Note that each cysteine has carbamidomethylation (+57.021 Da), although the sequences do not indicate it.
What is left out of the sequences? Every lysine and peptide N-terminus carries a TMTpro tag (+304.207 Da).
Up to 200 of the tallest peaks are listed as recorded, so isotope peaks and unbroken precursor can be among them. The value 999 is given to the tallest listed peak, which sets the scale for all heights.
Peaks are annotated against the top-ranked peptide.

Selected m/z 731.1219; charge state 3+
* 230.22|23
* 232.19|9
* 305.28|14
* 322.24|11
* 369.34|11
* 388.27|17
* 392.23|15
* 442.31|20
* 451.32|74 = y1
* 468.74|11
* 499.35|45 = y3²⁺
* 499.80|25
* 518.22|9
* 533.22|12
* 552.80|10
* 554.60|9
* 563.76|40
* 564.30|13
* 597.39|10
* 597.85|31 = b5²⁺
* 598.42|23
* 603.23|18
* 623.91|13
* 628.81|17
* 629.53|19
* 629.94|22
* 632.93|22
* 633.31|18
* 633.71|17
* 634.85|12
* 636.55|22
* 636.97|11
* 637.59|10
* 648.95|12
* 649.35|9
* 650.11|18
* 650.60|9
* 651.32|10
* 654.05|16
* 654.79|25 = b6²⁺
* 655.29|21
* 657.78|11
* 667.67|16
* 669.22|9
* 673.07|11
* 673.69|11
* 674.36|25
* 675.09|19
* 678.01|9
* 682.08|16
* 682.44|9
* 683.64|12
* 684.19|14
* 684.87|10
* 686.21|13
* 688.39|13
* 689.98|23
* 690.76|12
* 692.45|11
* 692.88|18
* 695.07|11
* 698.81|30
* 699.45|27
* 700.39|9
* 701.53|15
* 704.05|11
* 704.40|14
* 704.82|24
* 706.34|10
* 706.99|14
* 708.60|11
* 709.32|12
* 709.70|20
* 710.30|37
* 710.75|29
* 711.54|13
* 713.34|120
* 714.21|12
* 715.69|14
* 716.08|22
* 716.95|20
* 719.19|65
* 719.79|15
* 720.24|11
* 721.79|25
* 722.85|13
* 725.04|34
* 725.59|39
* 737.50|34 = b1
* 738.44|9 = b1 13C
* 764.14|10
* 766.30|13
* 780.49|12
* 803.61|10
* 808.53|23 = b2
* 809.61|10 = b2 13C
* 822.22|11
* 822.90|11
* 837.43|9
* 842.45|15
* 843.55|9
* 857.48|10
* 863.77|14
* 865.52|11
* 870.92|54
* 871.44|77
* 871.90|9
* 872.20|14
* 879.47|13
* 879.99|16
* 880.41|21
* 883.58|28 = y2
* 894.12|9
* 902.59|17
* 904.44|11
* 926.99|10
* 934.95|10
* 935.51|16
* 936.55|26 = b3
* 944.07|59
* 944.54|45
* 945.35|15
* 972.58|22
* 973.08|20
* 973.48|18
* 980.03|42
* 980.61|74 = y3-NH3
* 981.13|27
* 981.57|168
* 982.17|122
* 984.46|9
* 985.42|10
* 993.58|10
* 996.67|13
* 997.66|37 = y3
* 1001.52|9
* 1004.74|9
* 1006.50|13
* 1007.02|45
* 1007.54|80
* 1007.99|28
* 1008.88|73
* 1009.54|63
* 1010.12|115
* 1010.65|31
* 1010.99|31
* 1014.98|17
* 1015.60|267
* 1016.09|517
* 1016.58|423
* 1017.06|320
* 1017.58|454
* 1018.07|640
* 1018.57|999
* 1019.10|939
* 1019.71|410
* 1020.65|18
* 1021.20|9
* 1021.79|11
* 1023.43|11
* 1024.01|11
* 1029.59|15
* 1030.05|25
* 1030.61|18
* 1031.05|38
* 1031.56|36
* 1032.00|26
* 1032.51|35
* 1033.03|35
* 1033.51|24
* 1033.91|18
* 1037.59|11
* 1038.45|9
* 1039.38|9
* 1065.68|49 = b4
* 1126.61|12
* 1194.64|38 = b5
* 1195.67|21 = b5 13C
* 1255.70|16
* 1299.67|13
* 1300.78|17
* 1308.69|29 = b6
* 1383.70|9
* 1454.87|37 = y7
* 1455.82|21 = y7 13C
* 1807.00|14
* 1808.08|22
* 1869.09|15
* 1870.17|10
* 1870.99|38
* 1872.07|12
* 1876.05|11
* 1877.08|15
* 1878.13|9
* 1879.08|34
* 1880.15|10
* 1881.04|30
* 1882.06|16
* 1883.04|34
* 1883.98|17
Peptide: KAQEENKK (prob. 0.90)
Calculated monoisotopic mass: 2190.3478 Da; Matched intensity: 7%; Backbone bonds with an ion: 7 of 7; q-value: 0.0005; Protein match: Threonylcarbamoyladenosine tRNA methylthiotransferase (CDKAL1, Q5VV42); Taxon: Homo sapiens; Neutral mass: 2190.344 Da

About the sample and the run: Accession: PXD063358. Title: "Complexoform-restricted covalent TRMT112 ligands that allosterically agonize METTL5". Biological source: Homo sapiens. Sample conditions: strain: Ramos; material: cells; extract: streptavidin enrichment of probe-labelled proteins (protein-directed ABPP); method: TMT multiplex, MS3, Orbitrap; multiplexed conditions: DMSO or competitors FWG-1A, FWG-1B, FWG-2A, FWG-2B (50 µM, 3 h) followed by alkyne probes FWG-3A, FWG-3B, FWG-4A, FWG-4B (10 µM, 1 h); fraction: 08. Digestion protease: trypsin. Fragmentation: CID. Fragment tolerance: 0.5 m/z.